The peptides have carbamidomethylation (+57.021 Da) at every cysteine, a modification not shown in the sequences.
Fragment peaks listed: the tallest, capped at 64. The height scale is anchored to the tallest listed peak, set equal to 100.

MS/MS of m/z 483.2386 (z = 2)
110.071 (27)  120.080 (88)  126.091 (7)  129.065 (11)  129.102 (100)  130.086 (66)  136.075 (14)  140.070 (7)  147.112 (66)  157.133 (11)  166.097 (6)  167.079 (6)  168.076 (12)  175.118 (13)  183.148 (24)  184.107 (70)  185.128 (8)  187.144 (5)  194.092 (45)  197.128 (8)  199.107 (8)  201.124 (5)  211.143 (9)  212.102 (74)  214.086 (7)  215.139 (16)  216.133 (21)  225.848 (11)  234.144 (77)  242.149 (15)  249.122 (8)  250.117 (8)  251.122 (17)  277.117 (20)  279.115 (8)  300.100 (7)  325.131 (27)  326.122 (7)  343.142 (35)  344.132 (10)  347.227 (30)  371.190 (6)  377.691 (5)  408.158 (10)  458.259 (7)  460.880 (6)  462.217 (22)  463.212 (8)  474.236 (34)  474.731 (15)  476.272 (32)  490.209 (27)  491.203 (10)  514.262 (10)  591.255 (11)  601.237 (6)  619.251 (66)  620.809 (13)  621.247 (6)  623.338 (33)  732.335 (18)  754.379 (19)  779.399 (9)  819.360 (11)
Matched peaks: imm(F) (120.080); y1-H2O (129.102); y1-NH3 (130.086); y1 (147.112); a2 (184.107); b2-H2O (194.092); internal-LS (201.124); b2 (212.102); y2-H2O (216.133); y2 (234.144); internal-FE-CO (249.122); internal-MF-CO (251.122); internal-FE (277.117); internal-MF (279.115); b3-H2O (325.131); b3 (343.142); y3 (347.227); y6++ (377.691); internal-MFE (408.158); y4-H2O (458.259); a4 (462.217); parent-H2O++ (474.236); parent-NH3++ (474.731); y4 (476.272); b4 (490.209); a5 (591.255); b5-H2O (601.237); b5 (619.251); y5 (623.338); b6 (732.335); y6 (754.379); b7 (819.360)
Call: QT[-18.0106]MFELSK
Est. probability: 0.90
Modifications: dehydration on T2; Precursor mass error: -6.4 ppm; Intensity explained: 77%; Backbone bonds with an ion: 6 of 7; Source protein: Histone acetyltransferase KAT2A (KAT2A, Q92830); Organism: Homo sapiens

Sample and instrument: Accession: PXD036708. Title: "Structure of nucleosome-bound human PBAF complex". The sample was obtained from Homo sapiens. Sample conditions: strain: Expi293F; material: purified recombinant PBAF complex bound to acetylated nucleosome; treatment: DSS cross-linking with ADP-BeF3. The protease used was trypsin. Measured on Q Exactive (HCD).